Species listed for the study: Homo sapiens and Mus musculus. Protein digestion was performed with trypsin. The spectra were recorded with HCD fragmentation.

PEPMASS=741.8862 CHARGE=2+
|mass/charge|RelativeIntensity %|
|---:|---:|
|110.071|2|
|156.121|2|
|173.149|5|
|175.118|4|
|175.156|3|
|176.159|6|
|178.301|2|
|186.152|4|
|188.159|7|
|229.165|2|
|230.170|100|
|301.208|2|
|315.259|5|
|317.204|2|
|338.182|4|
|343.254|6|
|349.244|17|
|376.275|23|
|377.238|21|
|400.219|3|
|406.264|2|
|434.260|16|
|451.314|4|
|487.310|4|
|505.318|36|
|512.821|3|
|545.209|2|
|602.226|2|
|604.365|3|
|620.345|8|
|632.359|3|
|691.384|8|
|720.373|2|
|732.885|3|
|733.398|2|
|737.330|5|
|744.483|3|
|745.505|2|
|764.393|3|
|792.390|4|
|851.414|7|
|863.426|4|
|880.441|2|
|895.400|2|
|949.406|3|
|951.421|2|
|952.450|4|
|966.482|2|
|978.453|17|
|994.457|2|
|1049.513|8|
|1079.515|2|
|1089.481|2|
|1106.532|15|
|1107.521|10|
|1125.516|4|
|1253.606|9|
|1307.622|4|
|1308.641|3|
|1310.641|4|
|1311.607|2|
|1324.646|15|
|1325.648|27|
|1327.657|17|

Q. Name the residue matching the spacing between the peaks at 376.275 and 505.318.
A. The distance between the peaks is 129.043, which fits the residue mass of glutamate (E), 129.043.

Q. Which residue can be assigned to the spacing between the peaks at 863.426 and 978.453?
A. For a gap of 115.027, the match is aspartate (D), with residue mass 115.027.

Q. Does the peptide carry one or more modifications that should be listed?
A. Yes: a TMT 6/10/11-plex tag on the N-terminus, carbamidomethylation on C5 and a TMT 6/10/11-plex tag on K9.

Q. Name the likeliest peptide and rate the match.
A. [TMT6plex]-FGPTC[Carbamidomethyl]ADEK[TMT6plex] - 99%

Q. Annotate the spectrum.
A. 230.170 = intact tag, 505.318 = y2+, 376.275 = y1+, 377.238 = b1+, 349.244 = a1+, 978.453 = b7+, 434.260 = b2+, 1106.532 = y8+, 691.384 = y4+, 620.345 = y3+, 1049.513 = y7+, 851.414 = y5+, 487.310 = y2-H2O+, 792.390 = b5+, 863.426 = b6+, 632.359 = b4+, 764.393 = a5+, 732.885 = precursor-H2O++, 604.365 = a4+, 406.264 = a2+, 1089.481 = b8-H2O+

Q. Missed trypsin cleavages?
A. No.